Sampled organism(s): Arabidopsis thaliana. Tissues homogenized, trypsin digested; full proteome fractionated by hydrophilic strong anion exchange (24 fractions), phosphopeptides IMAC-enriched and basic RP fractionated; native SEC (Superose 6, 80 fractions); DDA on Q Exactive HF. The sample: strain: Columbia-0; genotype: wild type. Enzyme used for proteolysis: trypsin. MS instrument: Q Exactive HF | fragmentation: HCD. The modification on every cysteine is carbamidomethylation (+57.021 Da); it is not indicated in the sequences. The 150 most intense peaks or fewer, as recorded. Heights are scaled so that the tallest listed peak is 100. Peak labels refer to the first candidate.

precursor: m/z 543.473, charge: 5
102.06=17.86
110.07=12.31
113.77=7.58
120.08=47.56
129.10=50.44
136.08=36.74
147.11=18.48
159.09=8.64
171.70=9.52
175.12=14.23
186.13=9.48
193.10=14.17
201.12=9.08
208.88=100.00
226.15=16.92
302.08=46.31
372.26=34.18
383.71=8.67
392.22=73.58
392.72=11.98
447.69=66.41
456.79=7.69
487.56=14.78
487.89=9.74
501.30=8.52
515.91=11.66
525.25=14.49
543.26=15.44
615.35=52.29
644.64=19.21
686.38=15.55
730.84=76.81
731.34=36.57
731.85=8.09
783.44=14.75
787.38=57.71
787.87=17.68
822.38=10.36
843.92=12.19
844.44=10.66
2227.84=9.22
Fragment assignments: 147.11 is y1 +K, 372.26 is y3 +PK, 501.30 is y4 +E, 615.35 is y5 +N, 686.38 is y6 +A, 783.44 is y7 +P, 392.22 is y7^2+, 730.84 is b12^2+, 487.56 is b12^3+, 787.38 is b13^2+ +L, 525.25 is b13^3+, 843.92 is b14^2+ +L, 129.10 is y1-H2O, 383.71 is y7-NH3^2+, 201.12 is int. LS, 226.15 is int. PK, 102.06 is immonium E, 110.07 is immonium H, 159.09 is immonium W, 392.72 is y7^2+ isotope, 487.89 is b12^3+ isotope, 731.34 is b12^2+ isotope, 731.85 is b12^2+ 2nd isotope
What it could be:
* DRNLWHLSHEGDLLEDPANEPKK [90%]
Theoretical neutral mass: 2712.3256 Da | Matched intensity: 56% | Precursor neutral mass: 2712.329 Da